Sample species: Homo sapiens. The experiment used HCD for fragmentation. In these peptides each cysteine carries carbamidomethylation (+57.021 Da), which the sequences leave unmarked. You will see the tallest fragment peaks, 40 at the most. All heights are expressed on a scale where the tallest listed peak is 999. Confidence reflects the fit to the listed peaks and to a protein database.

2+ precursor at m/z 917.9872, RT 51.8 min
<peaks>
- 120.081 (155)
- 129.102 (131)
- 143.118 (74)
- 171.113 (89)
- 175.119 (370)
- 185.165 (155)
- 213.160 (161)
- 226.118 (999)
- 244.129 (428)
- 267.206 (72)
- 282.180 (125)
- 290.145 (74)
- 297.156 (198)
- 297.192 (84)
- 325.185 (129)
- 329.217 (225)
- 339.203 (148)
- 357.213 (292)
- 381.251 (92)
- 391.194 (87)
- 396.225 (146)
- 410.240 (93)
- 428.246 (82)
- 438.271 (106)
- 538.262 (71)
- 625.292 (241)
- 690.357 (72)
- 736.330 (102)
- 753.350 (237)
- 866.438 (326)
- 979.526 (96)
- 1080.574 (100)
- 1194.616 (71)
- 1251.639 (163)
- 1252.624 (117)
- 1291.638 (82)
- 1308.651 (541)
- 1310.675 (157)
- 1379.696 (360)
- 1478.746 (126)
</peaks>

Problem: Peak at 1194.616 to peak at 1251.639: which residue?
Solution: A difference of 57.023 is observed; it matches glycine (G), residue mass 57.021.

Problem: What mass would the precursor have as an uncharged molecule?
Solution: 1833.960 Da, the result of (m/z minus 1.00728) times 2.

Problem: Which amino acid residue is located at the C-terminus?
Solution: Arginine (R).

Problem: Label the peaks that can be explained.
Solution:
  175.119 y1
  290.145 y2
  391.194 y3
  538.262 y4
  625.292 y5
  753.350 y6
  866.438 y7
  979.526 y8
  1080.574 y9
  1194.616 y10
  1251.639 y11
  1308.651 y12
  1379.696 y13
  690.357 y13^2
  1478.746 y14
  244.129 b3
  357.213 b4
  736.330 y6-NH3
  1291.638 y12-NH3
  226.118 b3-H2O
  339.203 b4-H2O
  438.271 b5-H2O
  329.217 a4
  143.118 internal-VA-CO
  171.113 internal-VA
  185.165 internal-VI-CO
  213.160 internal-VI
  120.081 imm. F

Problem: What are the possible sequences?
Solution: GSVIVAGGNTLIQSFTDR (firm)

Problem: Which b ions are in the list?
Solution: b3 and b4.

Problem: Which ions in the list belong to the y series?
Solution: y1, y2, y3, y4, y5, y6, y7, y8, y9, y10, y11, y12, y13 and y14.

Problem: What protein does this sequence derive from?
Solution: Actin-like protein 6A (ACTL6A, O96019), residues 346 to 363.

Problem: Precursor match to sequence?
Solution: +0.7 ppm, based on a calculated m/z of 917.9865.